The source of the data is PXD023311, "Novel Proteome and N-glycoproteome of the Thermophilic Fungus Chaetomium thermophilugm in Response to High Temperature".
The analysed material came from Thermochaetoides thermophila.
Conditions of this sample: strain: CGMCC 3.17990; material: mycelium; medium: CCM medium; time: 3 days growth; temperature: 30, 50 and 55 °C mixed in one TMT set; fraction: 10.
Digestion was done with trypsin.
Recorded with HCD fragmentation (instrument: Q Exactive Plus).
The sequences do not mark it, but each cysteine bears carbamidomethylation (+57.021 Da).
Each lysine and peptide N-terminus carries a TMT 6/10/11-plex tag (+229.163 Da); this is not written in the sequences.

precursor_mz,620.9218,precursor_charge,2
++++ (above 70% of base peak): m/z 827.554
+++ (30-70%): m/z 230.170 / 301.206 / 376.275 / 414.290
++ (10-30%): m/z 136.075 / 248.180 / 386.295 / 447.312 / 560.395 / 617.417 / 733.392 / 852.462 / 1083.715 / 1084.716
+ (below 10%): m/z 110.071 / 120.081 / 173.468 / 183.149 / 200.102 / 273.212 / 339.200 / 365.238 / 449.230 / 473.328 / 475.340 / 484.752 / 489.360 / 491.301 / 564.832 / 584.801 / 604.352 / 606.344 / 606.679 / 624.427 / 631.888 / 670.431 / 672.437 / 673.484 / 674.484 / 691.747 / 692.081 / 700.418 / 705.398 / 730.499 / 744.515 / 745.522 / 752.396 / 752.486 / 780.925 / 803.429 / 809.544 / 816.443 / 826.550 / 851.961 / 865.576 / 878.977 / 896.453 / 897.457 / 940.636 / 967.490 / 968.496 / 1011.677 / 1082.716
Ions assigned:
376.275 → y1
489.360 → y2
560.395 → y3
617.417 → y4
730.499 → y5
827.554 → y6
940.636 → y7
301.206 → b1
414.290 → b2
624.427 → b4
752.486 → b6
865.576 → b7
273.212 → a1
386.295 → a2
339.200 → PLGA internal
230.170 → whole tag
Shortlist:
#1 AIPLGAIK - 99%
Modified residues: only the fixed ones
Chemical formula: C53[13C]8H107N11[15N]2O13
Error: -2.4 ppm
Matched intensity: 55%
Cleavages seen: 7 of 7
From protein: Myosin-1 (CTHT_0058670, G0SCX1)
Residues: 864-871
Organism: Chaetomium thermophilum
Precursor neutral mass: 1239.829 Da
Stretches of unproven order: none